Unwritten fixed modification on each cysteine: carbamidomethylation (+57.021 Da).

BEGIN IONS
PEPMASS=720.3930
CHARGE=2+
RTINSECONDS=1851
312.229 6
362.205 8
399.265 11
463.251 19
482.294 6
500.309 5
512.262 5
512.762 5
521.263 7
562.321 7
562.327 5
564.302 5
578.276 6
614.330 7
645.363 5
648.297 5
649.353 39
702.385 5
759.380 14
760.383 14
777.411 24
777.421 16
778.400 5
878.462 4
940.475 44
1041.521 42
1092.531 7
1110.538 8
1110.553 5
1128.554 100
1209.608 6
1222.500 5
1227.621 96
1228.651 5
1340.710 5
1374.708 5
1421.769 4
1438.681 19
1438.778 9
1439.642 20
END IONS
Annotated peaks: 312.23 = b3+, 362.21 = y4+, 399.27 = b4+, 463.25 = y5+, 482.29 = b5-H2O+, 500.31 = b5+, 512.26 = y10-H2O++, 512.76 = y10-H2O++ 13C, 521.26 = y10++, 562.32 = y6+, 645.36 = b6-H2O+, 649.35 = y7+, 760.38 = y8-NH3+, 777.41 = y8+, 878.46 = b8+, 940.48 = y9+, 1041.52 = y10+, 1110.54 = y11-H2O+, 1128.55 = y11+, 1209.61 = y12-H2O+, 1227.62 = y12+, 1340.71 = y13+
Best match: VIVSTYQSVTGTGK (secure)
Modified residues: none | Chemical formula: C63H106N16O22 | Monoisotopic mass: 1438.7668 Da | Precursor mass error: +3.3 ppm | Backbone bonds with an ion: 10 of 13 | Protein: Aspartate-semialdehyde dehydrogenase (asd, A0A3M7TC53) | Residues: 147-160 | Protein's organism: Chryseobacterium nematophagum | Precursor neutral mass: 1438.771 Da

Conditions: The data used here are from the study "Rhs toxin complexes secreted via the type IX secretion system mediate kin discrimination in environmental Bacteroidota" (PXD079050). The sample derives from Chryseobacterium nematophagum. Sample conditions: material: culture supernatant (secreted proteins); genotype: wild type; time: overnight culture; extract: TCA precipitation. Protein cleavage by trypsin. Instrument | timsTOF HT.